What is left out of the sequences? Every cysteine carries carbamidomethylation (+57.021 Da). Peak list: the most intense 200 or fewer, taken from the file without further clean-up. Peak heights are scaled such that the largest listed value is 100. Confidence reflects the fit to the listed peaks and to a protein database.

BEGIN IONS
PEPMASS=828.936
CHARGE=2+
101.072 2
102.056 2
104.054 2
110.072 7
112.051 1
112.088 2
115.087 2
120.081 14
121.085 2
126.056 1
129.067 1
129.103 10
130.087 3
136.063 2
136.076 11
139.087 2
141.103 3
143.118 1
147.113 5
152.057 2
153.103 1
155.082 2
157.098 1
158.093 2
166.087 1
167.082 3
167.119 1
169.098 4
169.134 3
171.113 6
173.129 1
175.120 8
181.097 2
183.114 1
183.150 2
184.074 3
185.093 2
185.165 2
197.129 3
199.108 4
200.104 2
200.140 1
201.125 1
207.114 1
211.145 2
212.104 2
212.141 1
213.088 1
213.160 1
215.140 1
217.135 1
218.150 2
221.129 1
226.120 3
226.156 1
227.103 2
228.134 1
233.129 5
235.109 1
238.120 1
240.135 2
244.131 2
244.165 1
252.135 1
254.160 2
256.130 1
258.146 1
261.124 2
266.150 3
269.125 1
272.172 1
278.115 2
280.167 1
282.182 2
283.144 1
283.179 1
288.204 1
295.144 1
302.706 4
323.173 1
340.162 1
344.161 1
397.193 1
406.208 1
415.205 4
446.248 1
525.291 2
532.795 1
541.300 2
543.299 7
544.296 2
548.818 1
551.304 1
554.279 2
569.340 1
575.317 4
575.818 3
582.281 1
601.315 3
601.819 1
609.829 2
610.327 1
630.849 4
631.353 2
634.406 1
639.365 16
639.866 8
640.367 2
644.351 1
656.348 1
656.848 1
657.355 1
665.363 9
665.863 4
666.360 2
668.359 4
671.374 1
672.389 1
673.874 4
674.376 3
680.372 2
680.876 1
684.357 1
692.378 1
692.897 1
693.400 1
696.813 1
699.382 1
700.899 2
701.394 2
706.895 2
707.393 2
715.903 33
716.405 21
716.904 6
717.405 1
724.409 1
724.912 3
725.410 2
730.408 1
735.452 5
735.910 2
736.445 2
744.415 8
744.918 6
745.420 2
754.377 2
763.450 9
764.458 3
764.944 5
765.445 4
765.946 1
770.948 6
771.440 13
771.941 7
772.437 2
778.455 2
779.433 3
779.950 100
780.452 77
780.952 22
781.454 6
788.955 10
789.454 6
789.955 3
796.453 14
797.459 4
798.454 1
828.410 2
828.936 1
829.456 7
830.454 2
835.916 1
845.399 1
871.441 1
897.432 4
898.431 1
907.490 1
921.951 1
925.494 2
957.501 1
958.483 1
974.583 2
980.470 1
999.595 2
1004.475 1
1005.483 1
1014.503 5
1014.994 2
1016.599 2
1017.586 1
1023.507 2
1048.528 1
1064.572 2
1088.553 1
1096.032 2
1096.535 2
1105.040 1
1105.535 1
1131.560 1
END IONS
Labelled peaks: 147.113 [y1 +K], 218.150 [y2 +A], 446.248 [y4 +PM], 543.299 [y5 +P], 796.453 [y7 +PR], 925.494 [y8 +E], 541.300 [y9^2 +R], 639.365 [y11^2 +PV], 213.160 [b2 +VL], 958.483 [b8], 129.103 [y1-H2O], 130.087 [y1-NH3], 200.140 [y2-H2O], 201.125 [y2-NH3], 779.433 [y7-NH3], 907.490 [y8-H2O], 1064.572 [y9-NH3], 532.795 [y9-NH3^2], 630.849 [y11-NH3^2], 673.874 [y12-H3PO4^2], 730.408 [y13-H3PO4^2], 282.182 [b3-H3PO4], 634.406 [b6-H3PO4], 763.450 [b7-H3PO4], 1016.599 [b9-H3PO4], 671.374 [b12-H3PO4^2], 706.895 [b13-H3PO4^2], 185.165 [a2], 779.950 [precursor-H3PO4^2], 828.936 [precursor^2], 397.193 [int. PPMA], 102.056 [imm E], 104.054 [imm M], 112.088 [imm R-NH3], 631.353 [y11-NH3^2 M+1], 639.866 [y11^2 M+1], 640.367 [y11^2 M+2], 674.376 [y12-H3PO4^2 M+1], 707.393 [b13-H3PO4^2 M+1], 764.458 [b7-H3PO4 M+1], 780.452 [precursor-H3PO4^2 M+1], 780.952 [precursor-H3PO4^2 M+2], 781.454 [precursor-H3PO4^2 M+3], 797.459 [y7 M+1]
Best match: VLS[Phospho]PVREPRPPMAK 99%
Elemental formula: C70H122N21O21PS | Calculated monoisotopic mass: 1655.8582 Da | Matched intensity: 45% | Cleavages seen: 10 of 13 | Protein: DNA polymerase (NCU07870, Q7SBT9) | Protein's organism: Neurospora crassa | Neutral mass: 1655.857 Da | Order not shown by the fragments: V1-L2, P4-V5, P11-M12

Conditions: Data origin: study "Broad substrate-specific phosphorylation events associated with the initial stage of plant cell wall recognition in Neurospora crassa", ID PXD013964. The origin of the sample is Neurospora crassa. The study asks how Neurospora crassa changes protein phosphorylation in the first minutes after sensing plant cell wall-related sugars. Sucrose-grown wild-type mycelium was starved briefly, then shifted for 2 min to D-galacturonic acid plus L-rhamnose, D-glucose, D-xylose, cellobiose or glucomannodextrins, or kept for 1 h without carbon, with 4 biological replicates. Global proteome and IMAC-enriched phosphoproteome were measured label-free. Experimental condition: strain: FGSC 2489; genotype: wild type; medium: Vogel's salts, pre-grown on 2% sucrose; treatment: cellobiose; dose: 0.5%; time: 2 minute; extract: IMAC phosphopeptide enrichment. Proteins were subjected to digestion with trypsin. Measurements were performed with Q Exactive as the instrument.